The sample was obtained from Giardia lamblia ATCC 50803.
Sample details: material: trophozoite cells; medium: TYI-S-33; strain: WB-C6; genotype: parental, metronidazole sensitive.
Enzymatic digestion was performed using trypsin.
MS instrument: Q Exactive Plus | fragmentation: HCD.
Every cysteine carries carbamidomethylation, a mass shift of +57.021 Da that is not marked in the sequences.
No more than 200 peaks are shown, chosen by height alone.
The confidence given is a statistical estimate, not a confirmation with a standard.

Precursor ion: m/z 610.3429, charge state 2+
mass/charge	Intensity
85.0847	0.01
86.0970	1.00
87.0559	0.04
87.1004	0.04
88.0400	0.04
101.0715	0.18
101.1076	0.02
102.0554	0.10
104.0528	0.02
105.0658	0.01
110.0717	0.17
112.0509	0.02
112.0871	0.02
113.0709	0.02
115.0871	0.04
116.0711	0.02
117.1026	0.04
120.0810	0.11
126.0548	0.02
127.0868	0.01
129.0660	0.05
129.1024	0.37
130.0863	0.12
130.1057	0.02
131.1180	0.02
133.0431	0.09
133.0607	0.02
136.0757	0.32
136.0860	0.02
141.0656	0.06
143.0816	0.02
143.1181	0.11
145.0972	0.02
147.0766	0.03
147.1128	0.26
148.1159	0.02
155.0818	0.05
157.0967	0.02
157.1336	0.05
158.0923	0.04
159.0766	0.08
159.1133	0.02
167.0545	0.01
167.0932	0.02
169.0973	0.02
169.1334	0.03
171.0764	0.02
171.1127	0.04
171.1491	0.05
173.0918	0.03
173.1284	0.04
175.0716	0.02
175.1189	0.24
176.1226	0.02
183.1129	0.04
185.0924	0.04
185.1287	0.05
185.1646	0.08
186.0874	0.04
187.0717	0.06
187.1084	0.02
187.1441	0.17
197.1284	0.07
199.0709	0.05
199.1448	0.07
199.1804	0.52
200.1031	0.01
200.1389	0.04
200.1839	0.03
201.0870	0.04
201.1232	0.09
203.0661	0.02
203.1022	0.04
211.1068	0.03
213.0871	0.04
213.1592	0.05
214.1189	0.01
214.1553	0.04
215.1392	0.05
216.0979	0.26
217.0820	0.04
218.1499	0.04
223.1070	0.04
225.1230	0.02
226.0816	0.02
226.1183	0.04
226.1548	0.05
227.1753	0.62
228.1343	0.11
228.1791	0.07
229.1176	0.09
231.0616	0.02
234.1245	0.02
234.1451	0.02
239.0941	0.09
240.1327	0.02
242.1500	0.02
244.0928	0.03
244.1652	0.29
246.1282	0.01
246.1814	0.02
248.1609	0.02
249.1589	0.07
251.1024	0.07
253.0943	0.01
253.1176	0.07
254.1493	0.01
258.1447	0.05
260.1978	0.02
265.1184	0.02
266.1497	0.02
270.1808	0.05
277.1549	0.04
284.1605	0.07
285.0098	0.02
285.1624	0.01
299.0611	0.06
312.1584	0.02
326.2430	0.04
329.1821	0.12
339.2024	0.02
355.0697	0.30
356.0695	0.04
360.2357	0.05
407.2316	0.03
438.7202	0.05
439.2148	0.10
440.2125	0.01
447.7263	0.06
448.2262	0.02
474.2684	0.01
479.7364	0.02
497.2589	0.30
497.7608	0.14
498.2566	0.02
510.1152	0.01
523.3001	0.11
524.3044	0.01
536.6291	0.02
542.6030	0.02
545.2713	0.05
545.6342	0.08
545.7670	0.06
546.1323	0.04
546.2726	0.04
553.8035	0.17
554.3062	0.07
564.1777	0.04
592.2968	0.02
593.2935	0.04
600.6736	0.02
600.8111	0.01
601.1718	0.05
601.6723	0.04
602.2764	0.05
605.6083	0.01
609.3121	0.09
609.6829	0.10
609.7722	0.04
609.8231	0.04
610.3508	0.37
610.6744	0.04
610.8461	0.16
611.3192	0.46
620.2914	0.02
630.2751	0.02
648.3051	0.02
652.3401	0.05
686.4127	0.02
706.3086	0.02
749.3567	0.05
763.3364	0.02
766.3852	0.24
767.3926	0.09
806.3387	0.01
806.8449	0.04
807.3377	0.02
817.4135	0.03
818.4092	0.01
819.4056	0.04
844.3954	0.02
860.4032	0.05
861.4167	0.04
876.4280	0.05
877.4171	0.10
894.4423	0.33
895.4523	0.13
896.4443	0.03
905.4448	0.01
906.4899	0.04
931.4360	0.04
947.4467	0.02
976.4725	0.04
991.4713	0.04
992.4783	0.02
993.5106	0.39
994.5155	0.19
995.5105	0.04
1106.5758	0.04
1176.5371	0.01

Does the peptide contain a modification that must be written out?
No, none to report.

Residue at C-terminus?
Arginine [R].

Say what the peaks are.
Imm-L/I 86.0970, Imm-N 87.0559, Imm-L/I iso1 87.1004, Imm-Q 101.0715, Imm-K 101.1076, Imm-E 102.0554, Imm-R-NH3 112.0871, Imm-Y 136.0757, y1-NH3 158.0923, y1 175.1189, y1 iso1 176.1226, LV-CO internal 185.1646, a2 199.1804, VQ-CO internal 200.1389, a2 iso1 200.1839, LV internal 213.1592, NE-CO internal 216.0979, NE-H2O internal 226.0816, b2 227.1753, VQ internal 228.1343, b2 iso1 228.1791, NE internal 244.0928, b3 326.2430, y3 360.2357, y7-H2O(2+) 438.7202, y7-NH3(2+) 439.2148, y7(2+) 447.7263, y7(2+) iso1 448.2262, y8(2+) 497.2589, y8(2+) iso1 497.7608, y4 523.3001, y4 iso1 524.3044, y9(2+) 553.8035, y9(2+) iso1 554.3062, y5 652.3401, y6-NH3 749.3567, y6 766.3852, y6 iso1 767.3926, y7-H2O 876.4280, y7-NH3 877.4171, y7 894.4423, y7 iso1 895.4523, y8 993.5106, y8 iso1 994.5155, y8 iso2 995.5105

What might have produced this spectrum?
ILVQNEYGKR
Posterior probability: 0.99
Other candidates: -

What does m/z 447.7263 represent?
What appears at m/z 447.7263 is y7(2+), namely the last 7 residues (QNEYGKR), charge 2+.

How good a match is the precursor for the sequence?
Calc. m/z 610.3433, error -0.7 ppm.

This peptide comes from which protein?
Ankyrin repeat protein 1 (GL50803_009030, A8BXV9, Giardia intestinalis), residues 55 to 64.

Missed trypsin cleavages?
1 altogether: after K9.